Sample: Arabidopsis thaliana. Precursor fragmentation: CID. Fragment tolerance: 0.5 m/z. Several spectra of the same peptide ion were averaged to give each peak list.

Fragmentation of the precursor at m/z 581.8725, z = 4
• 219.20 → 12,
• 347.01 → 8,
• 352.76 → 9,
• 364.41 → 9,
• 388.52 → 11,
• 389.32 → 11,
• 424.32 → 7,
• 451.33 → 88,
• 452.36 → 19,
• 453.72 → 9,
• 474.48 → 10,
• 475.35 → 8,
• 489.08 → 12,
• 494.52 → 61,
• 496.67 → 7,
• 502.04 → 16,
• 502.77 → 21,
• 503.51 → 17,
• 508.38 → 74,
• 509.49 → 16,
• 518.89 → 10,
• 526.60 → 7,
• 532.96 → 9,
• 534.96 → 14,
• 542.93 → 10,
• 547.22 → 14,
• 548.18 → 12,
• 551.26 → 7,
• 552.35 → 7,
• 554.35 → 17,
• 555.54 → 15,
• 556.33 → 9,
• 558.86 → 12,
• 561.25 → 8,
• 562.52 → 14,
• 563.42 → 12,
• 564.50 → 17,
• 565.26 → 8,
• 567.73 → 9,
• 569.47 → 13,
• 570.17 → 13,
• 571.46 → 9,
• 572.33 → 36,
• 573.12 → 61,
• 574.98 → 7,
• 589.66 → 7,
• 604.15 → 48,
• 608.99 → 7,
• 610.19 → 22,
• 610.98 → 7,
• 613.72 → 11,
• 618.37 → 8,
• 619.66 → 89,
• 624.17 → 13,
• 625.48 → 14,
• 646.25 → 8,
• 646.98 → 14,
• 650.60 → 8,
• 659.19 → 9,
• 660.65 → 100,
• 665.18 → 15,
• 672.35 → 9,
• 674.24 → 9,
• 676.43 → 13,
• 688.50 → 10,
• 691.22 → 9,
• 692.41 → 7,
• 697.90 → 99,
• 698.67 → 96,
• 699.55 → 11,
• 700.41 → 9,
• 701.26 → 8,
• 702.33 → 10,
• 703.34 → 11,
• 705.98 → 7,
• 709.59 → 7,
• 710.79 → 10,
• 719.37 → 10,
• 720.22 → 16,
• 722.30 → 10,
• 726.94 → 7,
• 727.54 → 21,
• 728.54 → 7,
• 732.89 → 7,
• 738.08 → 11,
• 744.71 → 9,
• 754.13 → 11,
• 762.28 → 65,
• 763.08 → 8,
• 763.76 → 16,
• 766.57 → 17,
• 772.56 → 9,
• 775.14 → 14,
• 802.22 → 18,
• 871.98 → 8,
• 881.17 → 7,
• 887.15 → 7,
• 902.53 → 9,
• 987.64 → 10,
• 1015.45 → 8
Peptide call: [+304.2054]-K[+304.2054]LVSGLIPDAGTLK[+304.2054] 0.99
Calculated mass: 2323.4607 Da | Matched intensity: 21% | Bond coverage: 9 of 13 | Residues the ladder does not order: K1-L2, G5-L6, P8-D9, G11-T12
Ion assignments: 451.33 [y1], 452.36 [y1 iso1], 503.51 [y7^2], 518.89 [b4^2], 564.50 [y2], 604.15 [b6^2], 660.65 [b7^2], 688.50 [y11^2], 722.30 [y4], 738.08 [y12^2], 766.57 [b9^2], 802.22 [b10^2], 881.17 [b12^2]